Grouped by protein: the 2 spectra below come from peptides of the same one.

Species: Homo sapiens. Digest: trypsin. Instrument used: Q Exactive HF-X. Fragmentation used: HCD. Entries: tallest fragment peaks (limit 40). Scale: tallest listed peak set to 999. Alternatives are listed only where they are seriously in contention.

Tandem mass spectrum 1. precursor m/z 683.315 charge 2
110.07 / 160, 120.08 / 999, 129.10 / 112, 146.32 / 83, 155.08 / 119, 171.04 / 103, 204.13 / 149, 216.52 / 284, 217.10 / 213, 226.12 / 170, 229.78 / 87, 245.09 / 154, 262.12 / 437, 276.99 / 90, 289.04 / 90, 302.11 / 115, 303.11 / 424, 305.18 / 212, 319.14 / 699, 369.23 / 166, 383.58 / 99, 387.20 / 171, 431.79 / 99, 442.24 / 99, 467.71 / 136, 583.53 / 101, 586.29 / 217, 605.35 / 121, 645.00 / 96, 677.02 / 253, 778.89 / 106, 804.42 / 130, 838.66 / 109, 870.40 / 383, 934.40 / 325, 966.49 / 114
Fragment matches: 204.13 is y2; 305.18 is y3; 442.24 is y4; 586.29 is y6; 934.40 is y9; 467.71 is y9²⁺; 262.12 is b2; 319.14 is b3; 129.10 is y1-H2O; 870.40 is y9-CH4SO; 245.09 is b2-NH3; 302.11 is b3-NH3; 110.07 is imm. H; 120.08 is imm. F
Sequence: FNGLSNM[Oxidation]GSHTGK (99%)

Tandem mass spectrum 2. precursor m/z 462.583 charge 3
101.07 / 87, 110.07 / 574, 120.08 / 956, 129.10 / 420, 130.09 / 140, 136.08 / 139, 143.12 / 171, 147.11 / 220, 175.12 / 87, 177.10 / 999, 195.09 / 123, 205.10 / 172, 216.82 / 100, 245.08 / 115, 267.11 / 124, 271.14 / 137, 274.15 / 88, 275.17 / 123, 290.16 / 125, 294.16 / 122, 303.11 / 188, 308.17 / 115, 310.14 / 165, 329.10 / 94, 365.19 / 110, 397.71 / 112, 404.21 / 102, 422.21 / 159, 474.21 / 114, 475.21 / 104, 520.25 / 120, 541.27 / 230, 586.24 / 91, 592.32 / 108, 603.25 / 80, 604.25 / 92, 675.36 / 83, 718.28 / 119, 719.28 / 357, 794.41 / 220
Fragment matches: 147.11 is y1; 275.17 is y3; 404.21 is y4; 541.27 is y5; 271.14 is y5²⁺; 794.41 is y8; 397.71 is y8²⁺; 308.17 is b3; 365.19 is b4; 592.32 is b6; 129.10 is y1-H2O; 130.09 is y1-NH3; 290.16 is b3-H2O; 143.12 is a2; 294.16 is int. VHG; 422.21 is int. HGVQ; 520.25 is int. PGVHE; 101.07 is imm. Q; 110.07 is imm. H
Sequence: AVHGVQPGVHEAGK (99%)

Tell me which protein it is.
Suprabasin (SBSN, Q6UWP8).

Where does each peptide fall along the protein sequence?
FNGLSNMGSHTGK (69-81), AVHGVQPGVHEAGK (440-453).

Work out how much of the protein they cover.
covered=27; length=590 residues; coverage=5%